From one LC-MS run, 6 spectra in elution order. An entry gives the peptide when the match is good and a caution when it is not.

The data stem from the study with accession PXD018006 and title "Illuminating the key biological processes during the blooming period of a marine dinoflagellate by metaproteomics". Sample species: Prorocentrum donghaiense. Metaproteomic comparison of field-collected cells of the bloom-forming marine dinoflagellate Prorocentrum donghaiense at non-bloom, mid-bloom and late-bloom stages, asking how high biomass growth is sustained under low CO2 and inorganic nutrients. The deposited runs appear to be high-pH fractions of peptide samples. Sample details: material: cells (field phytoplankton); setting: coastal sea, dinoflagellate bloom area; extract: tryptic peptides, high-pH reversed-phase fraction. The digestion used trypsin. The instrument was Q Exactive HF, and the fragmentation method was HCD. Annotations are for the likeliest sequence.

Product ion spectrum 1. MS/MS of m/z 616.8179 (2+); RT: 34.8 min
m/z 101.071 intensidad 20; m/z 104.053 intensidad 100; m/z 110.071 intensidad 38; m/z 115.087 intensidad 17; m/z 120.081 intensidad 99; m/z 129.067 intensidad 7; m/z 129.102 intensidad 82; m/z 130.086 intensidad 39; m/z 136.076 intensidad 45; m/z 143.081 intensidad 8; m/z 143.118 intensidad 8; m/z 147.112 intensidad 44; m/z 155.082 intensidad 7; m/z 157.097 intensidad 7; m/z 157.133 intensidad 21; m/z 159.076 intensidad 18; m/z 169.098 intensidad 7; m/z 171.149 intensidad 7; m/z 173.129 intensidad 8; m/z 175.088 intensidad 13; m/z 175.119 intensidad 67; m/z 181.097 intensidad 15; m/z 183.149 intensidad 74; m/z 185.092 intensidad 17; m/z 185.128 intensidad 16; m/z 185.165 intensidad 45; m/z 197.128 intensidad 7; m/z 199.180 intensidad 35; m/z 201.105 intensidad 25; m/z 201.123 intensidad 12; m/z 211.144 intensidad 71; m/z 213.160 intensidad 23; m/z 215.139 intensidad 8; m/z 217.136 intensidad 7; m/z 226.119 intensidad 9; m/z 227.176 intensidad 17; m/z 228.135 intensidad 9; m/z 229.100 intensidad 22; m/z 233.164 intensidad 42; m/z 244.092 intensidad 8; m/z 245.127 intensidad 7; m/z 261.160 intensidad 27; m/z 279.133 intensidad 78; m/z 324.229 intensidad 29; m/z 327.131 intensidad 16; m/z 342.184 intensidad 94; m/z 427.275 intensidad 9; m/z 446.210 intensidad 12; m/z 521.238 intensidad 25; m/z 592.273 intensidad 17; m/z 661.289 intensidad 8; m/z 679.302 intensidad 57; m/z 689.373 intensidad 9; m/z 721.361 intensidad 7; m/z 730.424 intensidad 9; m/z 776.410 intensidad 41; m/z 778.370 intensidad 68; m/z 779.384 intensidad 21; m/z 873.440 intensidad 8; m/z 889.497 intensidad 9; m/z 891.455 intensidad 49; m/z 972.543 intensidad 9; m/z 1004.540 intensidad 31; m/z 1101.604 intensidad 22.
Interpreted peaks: 147.112 is y1; 521.238 is y4; 592.273 is y5; 679.302 is y6; 778.370 is y7; 891.455 is y8; 1004.540 is y9; 1101.604 is y10; 229.100 is b2; 342.184 is b3; 129.102 is y1-H2O; 130.086 is y1-NH3; 661.289 is y6-H2O; 873.440 is y8-H2O; 201.105 is a2; 324.229 is PLI internal; 104.053 is imm. M
Match: MPLIVSAGW[Oxidation]DK (favoured)

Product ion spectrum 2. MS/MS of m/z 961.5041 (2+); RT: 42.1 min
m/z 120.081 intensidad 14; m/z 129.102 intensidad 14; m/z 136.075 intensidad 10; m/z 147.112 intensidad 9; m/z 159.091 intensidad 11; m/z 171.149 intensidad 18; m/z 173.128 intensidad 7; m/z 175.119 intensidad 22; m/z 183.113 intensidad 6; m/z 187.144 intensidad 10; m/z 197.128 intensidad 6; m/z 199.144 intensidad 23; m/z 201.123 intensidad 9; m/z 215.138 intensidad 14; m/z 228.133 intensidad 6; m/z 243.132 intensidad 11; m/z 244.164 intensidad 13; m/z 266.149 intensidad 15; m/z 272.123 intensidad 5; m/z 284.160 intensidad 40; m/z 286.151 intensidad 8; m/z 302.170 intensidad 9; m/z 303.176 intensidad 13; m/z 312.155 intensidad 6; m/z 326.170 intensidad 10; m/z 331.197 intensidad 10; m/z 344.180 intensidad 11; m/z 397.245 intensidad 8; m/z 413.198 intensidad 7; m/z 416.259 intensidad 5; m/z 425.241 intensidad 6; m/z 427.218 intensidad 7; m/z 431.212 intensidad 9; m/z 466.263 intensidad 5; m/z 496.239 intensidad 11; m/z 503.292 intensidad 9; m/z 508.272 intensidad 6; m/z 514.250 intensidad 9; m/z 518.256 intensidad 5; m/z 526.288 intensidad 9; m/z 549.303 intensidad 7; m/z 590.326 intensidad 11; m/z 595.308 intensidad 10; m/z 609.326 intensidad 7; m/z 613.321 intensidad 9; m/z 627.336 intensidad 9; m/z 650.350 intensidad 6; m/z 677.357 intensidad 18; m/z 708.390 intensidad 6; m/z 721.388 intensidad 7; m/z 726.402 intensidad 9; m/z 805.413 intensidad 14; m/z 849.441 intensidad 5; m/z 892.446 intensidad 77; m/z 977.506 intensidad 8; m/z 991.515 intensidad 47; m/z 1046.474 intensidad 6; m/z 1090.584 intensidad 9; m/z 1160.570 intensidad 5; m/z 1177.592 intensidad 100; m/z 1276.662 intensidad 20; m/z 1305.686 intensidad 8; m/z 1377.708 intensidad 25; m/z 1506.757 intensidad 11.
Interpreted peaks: 175.119 is y1; 303.176 is y2; 416.259 is y3; 503.292 is y4; 590.326 is y5; 677.357 is y6; 805.413 is y7; 892.446 is y8; 991.515 is y9; 1177.592 is y10; 1276.662 is y11; 1377.708 is y12; 1506.757 is y13; 201.123 is b2; 302.170 is b3; 286.151 is y2-NH3; 1160.570 is y10-NH3; 183.113 is b2-H2O; 284.160 is b3-H2O; 397.245 is b4-H2O; 526.288 is b5-H2O; 627.336 is b6-H2O; 726.402 is b7-H2O; 173.128 is a2; 187.144 is TL-CO internal; 197.128 is TL-H2O internal; 215.138 is TL internal; 243.132 is LE internal; 326.170 is TLE-H2O internal; 344.180 is TLE internal; 431.212 is STLE internal; 159.091 is imm. W
Match: ISTLETVWVSQSSSIQR via the M+1 peak (secure)
Theoretical neutral mass: 1919.9953 Da; From protein: RNA helicase (PCOR1329_LOCUS64937, A0ABN9WC76)

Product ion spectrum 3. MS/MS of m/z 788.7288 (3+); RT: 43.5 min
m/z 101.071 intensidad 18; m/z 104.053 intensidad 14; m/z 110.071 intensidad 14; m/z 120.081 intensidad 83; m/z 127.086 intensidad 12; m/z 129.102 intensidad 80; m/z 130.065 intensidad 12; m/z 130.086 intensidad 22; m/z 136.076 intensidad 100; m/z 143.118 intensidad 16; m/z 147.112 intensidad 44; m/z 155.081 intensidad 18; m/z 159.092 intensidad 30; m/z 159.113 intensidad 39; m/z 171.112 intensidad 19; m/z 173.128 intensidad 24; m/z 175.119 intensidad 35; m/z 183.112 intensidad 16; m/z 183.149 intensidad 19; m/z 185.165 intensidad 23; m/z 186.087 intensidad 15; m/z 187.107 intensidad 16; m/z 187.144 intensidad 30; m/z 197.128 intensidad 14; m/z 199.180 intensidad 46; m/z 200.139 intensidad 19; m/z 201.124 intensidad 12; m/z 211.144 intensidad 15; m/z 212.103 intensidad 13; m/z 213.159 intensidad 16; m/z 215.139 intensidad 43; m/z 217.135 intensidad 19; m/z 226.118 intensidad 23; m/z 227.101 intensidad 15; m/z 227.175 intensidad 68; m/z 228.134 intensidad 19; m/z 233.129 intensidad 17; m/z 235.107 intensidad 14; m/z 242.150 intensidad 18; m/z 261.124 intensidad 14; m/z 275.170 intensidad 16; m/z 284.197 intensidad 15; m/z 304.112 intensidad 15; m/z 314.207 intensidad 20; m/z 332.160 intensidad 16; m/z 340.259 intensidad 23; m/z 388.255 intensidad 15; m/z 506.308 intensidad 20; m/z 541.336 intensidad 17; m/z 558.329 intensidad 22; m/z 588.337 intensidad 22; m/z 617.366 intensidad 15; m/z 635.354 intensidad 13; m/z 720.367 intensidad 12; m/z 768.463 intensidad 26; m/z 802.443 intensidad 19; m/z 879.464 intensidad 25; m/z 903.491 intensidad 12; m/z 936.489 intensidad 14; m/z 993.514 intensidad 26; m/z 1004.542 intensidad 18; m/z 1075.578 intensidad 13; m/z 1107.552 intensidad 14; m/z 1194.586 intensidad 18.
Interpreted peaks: 175.119 is y1; 635.354 is y5; 879.464 is y7; 936.489 is y8; 993.514 is y9; 1107.552 is y10; 1194.586 is y11; 541.336 is b5; 211.144 is b2-NH3; 101.071 is imm. Q; 104.053 is imm. M; 120.081 is imm. F
Match: KVDVVMQNANASNGGPFE[Methyl]FLGR (outside chance); alternatively KVDVVMQNANASNGGPFEFLGR[Methyl] (outside chance)

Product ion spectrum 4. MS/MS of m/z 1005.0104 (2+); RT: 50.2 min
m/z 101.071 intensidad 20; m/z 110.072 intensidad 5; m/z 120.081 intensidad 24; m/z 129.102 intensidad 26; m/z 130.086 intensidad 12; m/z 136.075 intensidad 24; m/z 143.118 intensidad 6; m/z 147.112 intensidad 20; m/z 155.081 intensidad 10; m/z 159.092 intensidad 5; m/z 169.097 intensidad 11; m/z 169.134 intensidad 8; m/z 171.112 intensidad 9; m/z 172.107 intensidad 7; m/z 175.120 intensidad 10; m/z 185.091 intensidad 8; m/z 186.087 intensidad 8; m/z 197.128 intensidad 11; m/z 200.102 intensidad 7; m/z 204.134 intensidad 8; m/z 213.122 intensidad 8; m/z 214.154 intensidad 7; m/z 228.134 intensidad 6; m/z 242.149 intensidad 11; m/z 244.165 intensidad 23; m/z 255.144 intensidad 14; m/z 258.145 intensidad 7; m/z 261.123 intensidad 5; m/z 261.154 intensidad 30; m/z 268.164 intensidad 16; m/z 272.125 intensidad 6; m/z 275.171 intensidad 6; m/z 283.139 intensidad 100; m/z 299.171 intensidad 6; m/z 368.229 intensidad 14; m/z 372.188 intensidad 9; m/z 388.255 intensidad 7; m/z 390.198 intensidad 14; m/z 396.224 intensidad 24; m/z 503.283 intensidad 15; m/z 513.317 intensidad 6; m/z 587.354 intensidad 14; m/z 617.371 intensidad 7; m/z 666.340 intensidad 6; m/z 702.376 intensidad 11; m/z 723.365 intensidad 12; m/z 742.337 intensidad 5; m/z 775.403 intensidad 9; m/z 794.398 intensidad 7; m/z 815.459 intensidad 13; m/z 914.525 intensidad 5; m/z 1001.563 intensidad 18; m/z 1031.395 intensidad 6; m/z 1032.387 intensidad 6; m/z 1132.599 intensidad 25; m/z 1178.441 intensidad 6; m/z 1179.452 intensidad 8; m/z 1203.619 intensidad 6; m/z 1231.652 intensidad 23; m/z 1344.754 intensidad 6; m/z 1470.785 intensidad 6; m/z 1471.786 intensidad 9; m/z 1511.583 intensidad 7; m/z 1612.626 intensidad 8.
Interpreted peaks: 147.112 is y1; 275.171 is y2; 388.255 is y3; 587.354 is y5; 702.376 is y6; 815.459 is y7; 914.525 is y8; 1001.563 is y9; 1132.599 is y10; 1344.754 is y12; 129.102 is y1-H2O; 130.086 is y1-NH3; 258.145 is y2-NH3; 185.091 is b2-H2O; 272.125 is b3-H2O; 101.071 is imm. Q
Match: TTSGSGSSLVMSVLDAQIQK (secure)
Theoretical neutral mass: 2008.0147 Da; Mass error: -4.2 ppm

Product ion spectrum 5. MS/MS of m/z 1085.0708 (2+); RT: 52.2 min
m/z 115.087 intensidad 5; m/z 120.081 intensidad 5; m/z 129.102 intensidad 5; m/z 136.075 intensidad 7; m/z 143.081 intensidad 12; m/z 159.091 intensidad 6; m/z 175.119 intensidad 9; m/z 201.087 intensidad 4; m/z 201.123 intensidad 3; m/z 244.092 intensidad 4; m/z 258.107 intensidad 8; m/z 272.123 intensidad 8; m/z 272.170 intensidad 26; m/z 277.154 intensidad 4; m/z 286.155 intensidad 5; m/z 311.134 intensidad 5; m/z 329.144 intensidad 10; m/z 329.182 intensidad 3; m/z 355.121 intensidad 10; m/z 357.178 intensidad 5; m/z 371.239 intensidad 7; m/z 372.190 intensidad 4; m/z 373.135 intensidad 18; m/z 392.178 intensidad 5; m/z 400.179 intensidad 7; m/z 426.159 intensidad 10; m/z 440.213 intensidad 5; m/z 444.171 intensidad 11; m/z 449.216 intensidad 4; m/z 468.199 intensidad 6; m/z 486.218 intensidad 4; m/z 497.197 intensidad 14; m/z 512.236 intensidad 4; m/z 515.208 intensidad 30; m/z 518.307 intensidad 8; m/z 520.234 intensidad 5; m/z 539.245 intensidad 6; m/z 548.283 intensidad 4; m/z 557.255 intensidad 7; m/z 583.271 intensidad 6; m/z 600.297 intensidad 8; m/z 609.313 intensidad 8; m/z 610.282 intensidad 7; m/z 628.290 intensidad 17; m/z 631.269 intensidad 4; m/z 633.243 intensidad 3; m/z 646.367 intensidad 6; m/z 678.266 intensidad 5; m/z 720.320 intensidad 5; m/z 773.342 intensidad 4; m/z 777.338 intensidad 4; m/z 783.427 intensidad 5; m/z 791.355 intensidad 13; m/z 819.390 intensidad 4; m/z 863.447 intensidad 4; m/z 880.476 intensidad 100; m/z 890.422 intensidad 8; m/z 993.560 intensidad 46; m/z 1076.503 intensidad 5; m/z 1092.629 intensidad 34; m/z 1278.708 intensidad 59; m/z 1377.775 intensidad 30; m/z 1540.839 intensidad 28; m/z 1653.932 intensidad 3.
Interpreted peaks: 175.119 is y1; 272.170 is y2; 371.239 is y3; 518.307 is y4; 646.367 is y5; 783.427 is y6; 880.476 is y7; 993.560 is y8; 1092.629 is y9; 1278.708 is y10; 1377.775 is y11; 1540.839 is y12; 1653.932 is y13; 143.081 is b2; 272.123 is b3; 329.144 is b4; 400.179 is b5; 515.208 is b6; 628.290 is b7; 791.355 is b8; 890.422 is b9; 1076.503 is b10; 863.447 is y7-NH3; 311.134 is b4-H2O; 497.197 is b6-H2O; 610.282 is b7-H2O; 773.342 is b8-H2O; 115.087 is a2; 372.190 is a5; 600.297 is a7; 201.087 is AE internal; 244.092 is GAD internal; 258.107 is AEG internal; 277.154 is IY internal; 286.155 is VW internal; 357.178 is GADI internal; 373.135 is EGAD internal; 392.178 is DIY internal; 449.216 is YVW internal; 548.283 is YVWV internal; 609.313 is PHQFV internal; 120.081 is imm. F; 136.075 is imm. Y; 159.091 is imm. W
Match: AAEGADIYVWVLPHQFVPR via the M+1 peak (secure)
Theoretical neutral mass: 2167.1215 Da; From protein: Glycerol-3-phosphate dehydrogenase [NAD(+)] (PCOR1329_LOCUS38763, A0ABN9TFX4)

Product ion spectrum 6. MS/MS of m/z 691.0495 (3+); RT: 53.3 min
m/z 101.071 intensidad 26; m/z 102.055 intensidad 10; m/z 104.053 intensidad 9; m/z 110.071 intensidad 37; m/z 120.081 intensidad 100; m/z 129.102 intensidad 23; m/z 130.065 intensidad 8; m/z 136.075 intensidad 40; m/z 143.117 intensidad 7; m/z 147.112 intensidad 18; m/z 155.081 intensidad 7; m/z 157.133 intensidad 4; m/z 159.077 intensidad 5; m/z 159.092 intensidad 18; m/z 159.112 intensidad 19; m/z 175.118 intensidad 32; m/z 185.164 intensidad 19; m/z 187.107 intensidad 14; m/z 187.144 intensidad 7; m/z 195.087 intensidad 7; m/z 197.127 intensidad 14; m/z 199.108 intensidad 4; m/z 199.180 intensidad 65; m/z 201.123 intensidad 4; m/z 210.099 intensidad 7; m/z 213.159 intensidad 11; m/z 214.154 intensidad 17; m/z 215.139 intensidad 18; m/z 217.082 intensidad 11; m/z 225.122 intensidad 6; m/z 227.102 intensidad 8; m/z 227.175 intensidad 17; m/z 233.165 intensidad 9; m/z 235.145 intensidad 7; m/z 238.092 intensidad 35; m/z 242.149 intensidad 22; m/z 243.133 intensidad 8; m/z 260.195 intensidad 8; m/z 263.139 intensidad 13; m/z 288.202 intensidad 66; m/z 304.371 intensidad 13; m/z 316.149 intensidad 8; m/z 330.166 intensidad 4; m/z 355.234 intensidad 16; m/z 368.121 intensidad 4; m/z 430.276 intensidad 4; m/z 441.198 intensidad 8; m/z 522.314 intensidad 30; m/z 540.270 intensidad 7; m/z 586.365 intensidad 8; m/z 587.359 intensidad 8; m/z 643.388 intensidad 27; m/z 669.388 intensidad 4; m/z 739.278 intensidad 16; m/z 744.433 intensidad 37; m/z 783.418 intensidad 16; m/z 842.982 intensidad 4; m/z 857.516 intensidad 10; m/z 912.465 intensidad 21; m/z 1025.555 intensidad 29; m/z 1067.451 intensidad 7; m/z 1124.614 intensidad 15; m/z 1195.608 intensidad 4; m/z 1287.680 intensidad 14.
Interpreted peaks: 175.118 is y1; 288.202 is y2; 522.314 is y4; 669.388 is y5; 783.418 is y6; 912.465 is y7; 1025.555 is y8; 1124.614 is y9; 1287.680 is y10; 227.175 is b2; 355.234 is b3; 199.180 is a2; 185.164 is VL-CO internal; 187.144 is IT-CO internal; 197.127 is IT-H2O internal; 213.159 is VL internal; 214.154 is IQ-CO internal; 215.139 is IT internal; 217.082 is TD internal; 225.122 is LE-H2O internal; 235.145 is VY-CO internal; 242.149 is IQ internal; 243.133 is LE internal; 263.139 is VY internal; 316.149 is TDV internal; 330.166 is ITD internal; 101.071 is imm. Q; 102.055 is imm. E; 110.071 is imm. H; 120.081 is imm. F; 136.075 is imm. Y
Match: IIQITDVYVLENFPHLR via the M+1 peak (secure)
Theoretical neutral mass: 2069.1310 Da; From protein: EF-hand domain-containing protein (PCOR1329_LOCUS59897, A0ABN9VRX5)